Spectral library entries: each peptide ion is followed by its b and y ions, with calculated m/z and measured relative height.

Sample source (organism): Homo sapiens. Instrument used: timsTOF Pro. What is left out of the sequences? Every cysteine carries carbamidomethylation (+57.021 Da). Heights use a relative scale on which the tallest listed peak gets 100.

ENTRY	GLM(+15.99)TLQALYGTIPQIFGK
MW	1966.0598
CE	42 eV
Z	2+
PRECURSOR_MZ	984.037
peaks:
pk 318.148 58 b3+; pk 351.203 50 y3+; pk 419.196 48 b4+; pk 464.287 10 y4+
pk 532.280 60 b5+; pk 592.345 63 y5+; pk 660.339 54 b6+; pk 689.398 53 y6+
pk 731.376 51 b7+; pk 802.482 45 y7+; pk 844.460 71 b8+; pk 903.530 20 y8+
pk 960.551 44 y9+; pk 1007.523 13 b9+; pk 1064.545 60 b10+; pk 1123.615 37 y10+
pk 1165.592 42 b11+; pk 1278.676 100 b12+; pk 1307.736 38 y12+

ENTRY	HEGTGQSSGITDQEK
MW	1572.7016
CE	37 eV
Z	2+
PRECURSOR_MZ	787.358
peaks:
pk 267.109 61 b2+; pk 425.178 70 b4+; pk 482.199 64 b5+; pk 519.241 42 y4+
pk 610.258 50 b6+; pk 620.289 17 y5+; pk 697.290 28 b7+; pk 790.394 11 y7+
pk 877.426 100 y8+; pk 954.428 15 b10+; pk 964.458 85 y9+; pk 1170.502 12 b12+

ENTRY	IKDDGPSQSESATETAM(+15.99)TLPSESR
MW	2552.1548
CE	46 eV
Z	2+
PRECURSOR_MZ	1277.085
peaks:
pk 262.151 79 y2+; pk 472.240 82 b4+; pk 575.278 100 y5+; pk 1057.480 56 b10+
pk 1215.549 30 b12+

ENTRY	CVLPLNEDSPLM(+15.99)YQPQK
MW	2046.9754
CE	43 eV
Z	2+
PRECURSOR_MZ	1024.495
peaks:
pk 260.106 44 b2+; pk 372.224 47 y3+; pk 373.190 100 b3+; pk 470.243 25 b4+
pk 500.283 21 y4+; pk 583.327 28 b5+; pk 663.346 19 y5+; pk 697.370 26 b6+
pk 923.466 8 y7+; pk 941.440 62 b8+; pk 1107.550 9 y9+; pk 1238.609 7 b11+
pk 1578.747 32 y13+

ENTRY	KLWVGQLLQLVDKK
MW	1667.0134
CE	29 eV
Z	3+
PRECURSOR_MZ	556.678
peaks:
pk 275.208 68 y2+; pk 292.681 84 b5++; pk 356.711 85 b6++; pk 365.727 9 y6++
pk 390.235 23 y3+; pk 413.253 43 b7++; pk 422.269 59 y7++; pk 428.266 47 b3+
pk 489.303 51 y4+; pk 527.334 53 b4+; pk 533.824 37 b9++; pk 571.351 81 y10++
pk 584.355 62 b5+; pk 602.387 67 y5+; pk 620.885 44 y11++; pk 697.414 31 b12++
pk 712.414 51 b6+; pk 713.924 93 y12++; pk 730.446 100 y6+; pk 770.466 43 y13++
pk 825.498 82 b7+; pk 843.530 30 y7+; pk 938.582 33 b8+; pk 956.614 40 y8+
pk 1066.641 46 b9+; pk 1141.694 27 y10+; pk 1179.725 8 b10+; pk 1240.762 7 y11+

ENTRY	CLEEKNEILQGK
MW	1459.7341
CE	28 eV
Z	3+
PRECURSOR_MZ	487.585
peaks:
pk 204.134 29 y2+; pk 274.122 34 b2+; pk 332.193 31 y3+; pk 403.165 59 b3+
pk 445.277 100 y4+; pk 452.197 75 b7++; pk 465.274 56 y8++; pk 529.796 28 y9++
pk 532.207 55 b4+; pk 558.361 64 y5+; pk 594.317 29 y10++; pk 629.311 26 b10++
pk 650.859 79 y11++; pk 660.302 32 b5+; pk 687.404 44 y6+; pk 774.345 6 b6+
pk 801.446 64 y7+; pk 903.388 22 b7+; pk 929.541 38 y8+; pk 1058.584 25 y9+

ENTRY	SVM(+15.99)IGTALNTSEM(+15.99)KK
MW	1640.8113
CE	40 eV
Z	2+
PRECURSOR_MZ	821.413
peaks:
pk 334.143 69 b3+; pk 422.243 78 y3+; pk 447.227 20 b4+; pk 504.249 98 b5+
pk 605.296 27 b6+; pk 638.318 62 y5+; pk 739.365 24 y6+; pk 789.417 22 b8+
pk 853.408 76 y7+; pk 966.492 100 y8+; pk 1037.530 65 y9+; pk 1138.577 100 y10+
pk 1195.599 44 y11+; pk 1308.683 55 y12+; pk 1455.718 40 y13+

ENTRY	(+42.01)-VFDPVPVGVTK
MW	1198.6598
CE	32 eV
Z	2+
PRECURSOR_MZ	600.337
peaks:
pk 248.160 65 y2+; pk 289.155 45 b2+; pk 347.229 43 y3+; pk 404.182 36 b3+
pk 404.250 40 y4+; pk 501.234 31 b4+; pk 503.319 24 y5+; pk 600.303 36 b5+
pk 600.372 100 y6+; pk 697.356 33 b6+; pk 699.440 55 y7+; pk 796.493 55 y8+
pk 911.520 33 y9+; pk 1058.588 6 y10+

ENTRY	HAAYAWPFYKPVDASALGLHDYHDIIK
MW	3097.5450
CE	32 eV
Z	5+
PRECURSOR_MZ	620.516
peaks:
pk 373.281 51 y3+; pk 443.204 100 b4+; pk 488.308 67 y4+; pk 514.241 49 b5+
pk 605.814 88 y10++; pk 625.367 58 y5+; pk 697.875 83 y12++; pk 700.320 38 b6+
pk 741.391 14 y13++; pk 788.430 17 y6+; pk 883.957 66 y16++; pk 903.457 63 y7+
pk 932.484 82 y17++; pk 1040.516 91 y8+

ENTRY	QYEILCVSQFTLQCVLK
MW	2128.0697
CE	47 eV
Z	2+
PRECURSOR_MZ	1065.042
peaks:
pk 260.197 39 y2+; pk 292.129 62 b2+; pk 359.265 15 y3+; pk 421.172 100 b3+
pk 519.296 85 y4+; pk 534.256 100 b4+; pk 647.340 82 b5+; pk 647.354 20 y5+
pk 760.439 36 y6+; pk 807.371 20 b6+; pk 861.486 42 y7+; pk 906.439 27 b7+
pk 993.471 14 b8+; pk 1008.555 22 y8+; pk 1121.530 29 b9+; pk 1136.613 12 y9+
pk 1223.645 34 y10+; pk 1268.598 11 b10+; pk 1322.714 35 y11+; pk 1482.730 8 b12+
pk 1482.744 6 y12+; pk 1595.828 13 y13+; pk 1610.788 25 b13+

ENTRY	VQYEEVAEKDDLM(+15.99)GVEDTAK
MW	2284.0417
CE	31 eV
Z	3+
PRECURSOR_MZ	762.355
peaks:
pk 228.134 66 b2+; pk 319.198 33 y3+; pk 391.198 33 b3+; pk 434.225 48 y4+
pk 520.240 25 b4+; pk 649.283 59 b5+; pk 653.794 48 b11++; pk 669.316 80 y12++
pk 710.336 10 b12++; pk 719.357 80 y7+; pk 733.838 100 y13++; pk 769.356 81 y14++
pk 818.890 43 y15++; pk 819.388 85 b7+; pk 866.392 12 y8+; pk 883.412 81 y16++
pk 947.933 48 y17++; pk 948.431 34 b8+; pk 1029.465 77 y18++; pk 1094.503 58 y10+

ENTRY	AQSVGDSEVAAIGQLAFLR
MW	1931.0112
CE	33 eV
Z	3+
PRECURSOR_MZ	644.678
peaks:
pk 200.103 89 b2+; pk 386.203 31 b4+; pk 435.271 34 y3+; pk 443.225 25 b5+
pk 506.309 100 y4+; pk 558.252 35 b6+; pk 619.393 29 y5+; pk 645.284 9 b7+
pk 747.451 19 y6+; pk 774.326 19 b8+; pk 804.473 40 y7+; pk 873.395 32 b9+
pk 917.557 14 y8+; pk 988.594 30 y9+; pk 1015.469 26 b11+; pk 1059.631 29 y10+